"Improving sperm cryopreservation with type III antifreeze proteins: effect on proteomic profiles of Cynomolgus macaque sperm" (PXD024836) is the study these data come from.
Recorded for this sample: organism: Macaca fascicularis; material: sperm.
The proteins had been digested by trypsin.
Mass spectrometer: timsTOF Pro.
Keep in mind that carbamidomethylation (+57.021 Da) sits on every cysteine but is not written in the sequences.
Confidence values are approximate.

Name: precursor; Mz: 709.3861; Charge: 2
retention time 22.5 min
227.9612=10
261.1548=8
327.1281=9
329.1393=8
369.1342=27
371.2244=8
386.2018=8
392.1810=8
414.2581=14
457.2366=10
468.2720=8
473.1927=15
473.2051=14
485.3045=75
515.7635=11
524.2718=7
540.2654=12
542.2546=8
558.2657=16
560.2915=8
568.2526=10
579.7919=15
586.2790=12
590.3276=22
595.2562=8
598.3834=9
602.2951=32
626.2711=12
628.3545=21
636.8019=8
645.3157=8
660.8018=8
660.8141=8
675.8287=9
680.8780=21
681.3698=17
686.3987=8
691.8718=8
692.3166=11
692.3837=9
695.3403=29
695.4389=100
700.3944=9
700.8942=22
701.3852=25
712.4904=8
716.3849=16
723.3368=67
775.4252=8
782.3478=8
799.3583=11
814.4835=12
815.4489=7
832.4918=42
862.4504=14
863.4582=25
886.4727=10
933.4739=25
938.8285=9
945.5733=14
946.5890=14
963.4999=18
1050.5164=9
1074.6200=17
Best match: GSQAELHPLPQLK
Assignment confidence: 99%
Other possibilities: none
Monoisotopic mass: 1416.7725 Da; Matched intensity: 48%; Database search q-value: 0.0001; Observed mass: 1416.758 Da; Cleavage: one end was not made by the enzyme; Order not fixed by the main ion series: S2-A4, L12-K13
Explained peaks: 485.3045 is y4, 598.3834 is y5, 695.4389 is y6, 832.4918 is y7, 945.5733 is y8, 1074.6200 is y9, 680.8780 is y12^2, 473.1927 is b5, 586.2790 is b6, 723.3368 is b7, 933.4739 is b9, 515.7635 is b10^2, 579.7919 is b11^2, 371.2244 is y3-NH3, 468.2720 is y4-NH3, 628.3545 is y11-H2O^2, 327.1281 is b4-NH3, 695.3403 is a7, 700.3944 is p-H2O^2